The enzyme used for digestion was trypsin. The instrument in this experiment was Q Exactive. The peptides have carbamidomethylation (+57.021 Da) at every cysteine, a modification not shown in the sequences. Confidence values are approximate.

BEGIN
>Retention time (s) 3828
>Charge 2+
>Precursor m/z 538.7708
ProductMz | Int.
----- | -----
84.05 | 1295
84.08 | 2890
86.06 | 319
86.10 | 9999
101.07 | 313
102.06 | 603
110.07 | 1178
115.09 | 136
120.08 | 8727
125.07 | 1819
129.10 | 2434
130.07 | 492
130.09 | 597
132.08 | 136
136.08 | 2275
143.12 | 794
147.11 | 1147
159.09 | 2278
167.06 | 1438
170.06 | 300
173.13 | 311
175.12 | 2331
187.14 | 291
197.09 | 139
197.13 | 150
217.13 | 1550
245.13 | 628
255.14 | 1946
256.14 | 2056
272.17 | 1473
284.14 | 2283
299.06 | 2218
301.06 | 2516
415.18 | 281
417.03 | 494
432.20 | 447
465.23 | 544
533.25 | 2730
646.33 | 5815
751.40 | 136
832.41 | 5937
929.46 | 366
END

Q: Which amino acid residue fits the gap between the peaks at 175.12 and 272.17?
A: The two peaks differ by 97.05; this matches proline (P), residue mass 97.05.

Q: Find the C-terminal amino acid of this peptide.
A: The residue is arginine (R).

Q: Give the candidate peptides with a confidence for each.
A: FPWLTCPR 0.99

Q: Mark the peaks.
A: immonium L/I (86.10), immonium F (120.08), immonium W (159.09), y1 (175.12), a2 (217.13), b2 (245.13), y2-NH3 (255.14), int(PW-CO) (256.14), y2 (272.17), int(PW) (284.14), y3-NH3 (415.18), y3 (432.20), y7^2+ (465.23), y4 (533.25), y5 (646.33), y6 (832.41), y7 (929.46)